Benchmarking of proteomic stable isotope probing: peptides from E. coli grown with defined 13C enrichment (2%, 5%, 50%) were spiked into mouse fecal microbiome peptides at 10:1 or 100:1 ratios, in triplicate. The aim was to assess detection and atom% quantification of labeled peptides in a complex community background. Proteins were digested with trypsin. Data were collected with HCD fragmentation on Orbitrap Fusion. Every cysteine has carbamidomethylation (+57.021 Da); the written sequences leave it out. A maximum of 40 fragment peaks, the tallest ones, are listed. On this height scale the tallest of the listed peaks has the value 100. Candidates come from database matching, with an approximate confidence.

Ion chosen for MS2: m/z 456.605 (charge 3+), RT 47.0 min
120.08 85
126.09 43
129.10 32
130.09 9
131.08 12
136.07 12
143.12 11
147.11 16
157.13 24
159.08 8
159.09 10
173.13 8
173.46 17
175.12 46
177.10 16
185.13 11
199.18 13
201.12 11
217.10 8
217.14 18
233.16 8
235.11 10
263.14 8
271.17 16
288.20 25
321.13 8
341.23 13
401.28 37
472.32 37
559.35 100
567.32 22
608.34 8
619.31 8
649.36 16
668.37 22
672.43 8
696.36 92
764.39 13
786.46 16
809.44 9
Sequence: AIRPEEISAILR
Conf.: 99%
Modifications: none
Formula: C60H106N18O18
Calculated monoisotopic mass: 1366.7932 Da
Intensity explained: 57%
Backbone bonds with an ion: 9 of 11
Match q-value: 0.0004
Neutral mass: 1366.793 Da
Residues whose order the peaks leave open: A1-I2, P4-E5
Matched peaks: 175.12 y_1; 288.20 y_2; 401.28 y_3; 472.32 y_4; 559.35 y_5; 672.43 y_6; 185.13 b_2; 341.23 b_3; 567.32 b_5; 696.36 b_6; 809.44 b_7; 271.17 y_2-17; 157.13 a_2; 668.37 a_6; 131.08 internal SA-28; 159.08 internal SA; 173.13 internal IS-28; 201.12 internal IS